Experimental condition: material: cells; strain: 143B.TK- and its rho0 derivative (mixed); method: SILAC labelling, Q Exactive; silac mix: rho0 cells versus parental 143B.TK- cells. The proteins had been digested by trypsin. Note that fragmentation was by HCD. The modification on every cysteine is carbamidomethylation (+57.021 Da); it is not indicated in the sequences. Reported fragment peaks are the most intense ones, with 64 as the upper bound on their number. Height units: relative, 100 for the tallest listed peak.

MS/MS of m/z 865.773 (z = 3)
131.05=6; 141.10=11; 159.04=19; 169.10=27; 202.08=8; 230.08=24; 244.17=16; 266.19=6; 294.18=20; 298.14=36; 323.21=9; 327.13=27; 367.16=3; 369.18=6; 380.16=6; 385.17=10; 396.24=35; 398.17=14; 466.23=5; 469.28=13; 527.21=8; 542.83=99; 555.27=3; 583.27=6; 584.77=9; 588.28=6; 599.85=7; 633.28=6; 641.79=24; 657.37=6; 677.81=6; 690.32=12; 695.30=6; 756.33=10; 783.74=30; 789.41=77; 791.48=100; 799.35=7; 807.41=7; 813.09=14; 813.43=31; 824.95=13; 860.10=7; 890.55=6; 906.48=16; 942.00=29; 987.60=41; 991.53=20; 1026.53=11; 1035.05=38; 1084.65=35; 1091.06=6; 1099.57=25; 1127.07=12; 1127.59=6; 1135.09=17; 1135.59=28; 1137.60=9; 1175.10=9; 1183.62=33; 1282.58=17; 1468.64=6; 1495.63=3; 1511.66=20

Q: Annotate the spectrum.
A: {"244.17": "y2 +PK", "469.28": "y4 +PQ", "791.48": "y7 +PPK", "396.24": "y7²⁺", "890.55": "y8 +V", "987.60": "y9 +P", "1084.65": "y10 +P", "542.83": "y10²⁺", "599.85": "y11²⁺ +N", "824.95": "y15²⁺", "906.48": "y16²⁺ +Y", "942.00": "y17²⁺ +A", "991.53": "y18²⁺ +V", "1035.05": "y19²⁺ +S", "1099.57": "y20²⁺ +E", "1135.09": "y21²⁺ +A", "1183.62": "y22²⁺ +P", "789.41": "y22³⁺", "813.09": "y23³⁺ +A", "159.04": "b1 +[Carbamyl]-D", "230.08": "b2 +A", "327.13": "b3 +P", "398.17": "b4 +A", "527.21": "b5 +E", "1511.66": "b14", "756.33": "b14²⁺", "1026.53": "y19-NH3²⁺", "1091.06": "y20-NH3²⁺", "1175.10": "y22-NH3²⁺", "380.16": "b4-H2O", "695.30": "b7-H2O", "633.28": "b12-H2O²⁺", "131.05": "a1", "202.08": "a2", "860.10": "parent-NH3³⁺", "141.10": "internal AP-CO", "169.10": "internal AP", "294.18": "internal PPV", "298.14": "internal PAE", "323.21": "internal PPK", "369.18": "internal APAE", "385.17": "internal PAES", "555.27": "internal PAESVA", "813.43": "y23³⁺ 13C", "1135.59": "y21²⁺ 13C"}

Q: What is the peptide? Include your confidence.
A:
1. [Carbamyl]-DAPAESVAYHAQNNPPVPPKPQPK (prob. 99%)